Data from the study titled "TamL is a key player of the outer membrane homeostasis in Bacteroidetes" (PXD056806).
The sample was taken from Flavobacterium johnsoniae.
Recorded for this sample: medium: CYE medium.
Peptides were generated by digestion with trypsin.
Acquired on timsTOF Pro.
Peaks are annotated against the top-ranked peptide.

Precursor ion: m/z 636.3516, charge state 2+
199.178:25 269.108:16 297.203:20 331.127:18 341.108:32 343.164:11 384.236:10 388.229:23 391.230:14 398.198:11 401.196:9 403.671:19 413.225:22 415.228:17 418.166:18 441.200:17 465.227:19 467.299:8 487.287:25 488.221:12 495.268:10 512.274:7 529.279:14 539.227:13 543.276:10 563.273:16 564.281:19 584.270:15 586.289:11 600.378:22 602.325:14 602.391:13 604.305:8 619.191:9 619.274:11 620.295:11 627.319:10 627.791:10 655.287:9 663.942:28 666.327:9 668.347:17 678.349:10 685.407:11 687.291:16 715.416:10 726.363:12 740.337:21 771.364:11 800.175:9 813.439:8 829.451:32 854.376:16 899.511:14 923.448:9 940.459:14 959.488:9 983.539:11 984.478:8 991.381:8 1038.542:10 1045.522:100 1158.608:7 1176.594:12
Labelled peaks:
388.229 y3 +VNR
600.378 y5 +LV
715.416 y6 +D
829.451 y7 +N
415.228 y7++
1045.522 y9 +SE
1158.608 y10 +I
983.539 b9
655.287 b6-NH3
199.178 a2
Peptide call: LISENDLVVNR
Conf.: 0.99
Could also be: n/a
Monoisotopic mass: 1270.6881 Da
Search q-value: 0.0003
Neutral mass: 1270.689 Da
Residues the ladder does not order: S3-E4, L7-V8, N10-R11